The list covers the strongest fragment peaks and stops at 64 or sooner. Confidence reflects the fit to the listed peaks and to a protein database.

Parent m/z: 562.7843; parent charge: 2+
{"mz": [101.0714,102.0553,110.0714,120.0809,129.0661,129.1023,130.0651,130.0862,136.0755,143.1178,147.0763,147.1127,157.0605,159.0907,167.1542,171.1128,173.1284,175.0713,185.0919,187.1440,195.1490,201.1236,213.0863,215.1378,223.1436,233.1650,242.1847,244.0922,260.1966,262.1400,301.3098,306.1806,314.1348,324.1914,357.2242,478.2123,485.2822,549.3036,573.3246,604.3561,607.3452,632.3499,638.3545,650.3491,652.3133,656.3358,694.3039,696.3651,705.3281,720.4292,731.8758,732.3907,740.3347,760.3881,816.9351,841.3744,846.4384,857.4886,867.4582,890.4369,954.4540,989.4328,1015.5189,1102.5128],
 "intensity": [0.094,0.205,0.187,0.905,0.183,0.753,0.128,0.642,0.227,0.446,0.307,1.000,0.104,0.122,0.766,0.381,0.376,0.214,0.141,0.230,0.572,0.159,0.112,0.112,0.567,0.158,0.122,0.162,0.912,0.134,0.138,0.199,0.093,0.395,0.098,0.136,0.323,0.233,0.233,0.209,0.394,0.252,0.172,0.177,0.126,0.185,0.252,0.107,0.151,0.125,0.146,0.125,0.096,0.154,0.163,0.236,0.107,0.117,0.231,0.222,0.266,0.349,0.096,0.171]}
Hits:
  AVLFCLSEDK (very high)
PTMs: none
Molecular formula: C50H81N11O16S
Theoretical neutral mass: 1123.5583 Da
Error: -3.8 ppm
Intensity explained: 32%
Bond coverage: 6 of 9
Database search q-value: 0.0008
From protein: Cofilin-1 (Cfl1, P18760)
Location: 35-44
Measured neutral mass: 1123.554 Da
Residues whose order the peaks leave open: A1-V2, C5-L6, S7-E8
Marked peaks: 147.11 [y1], 262.14 [y2], 478.21 [y4], 694.30 [y6], 841.37 [y7], 954.45 [y8], 171.11 [b2], 129.10 [y1-H2O], 130.09 [y1-NH3], 143.12 [a2], 102.06 [immonium E], 120.08 [immonium F]

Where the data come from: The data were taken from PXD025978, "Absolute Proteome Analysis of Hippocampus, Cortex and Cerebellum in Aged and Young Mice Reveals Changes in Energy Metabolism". The biological material was derived from Mus musculus. Recorded for this sample: strain: C57BL/10J; extract: SDS lysate, MED FASP LysC and trypsin digest. Protease for the digest: trypsin. Mass spectrometer: Q Exactive HF. Fragmentation method: HCD.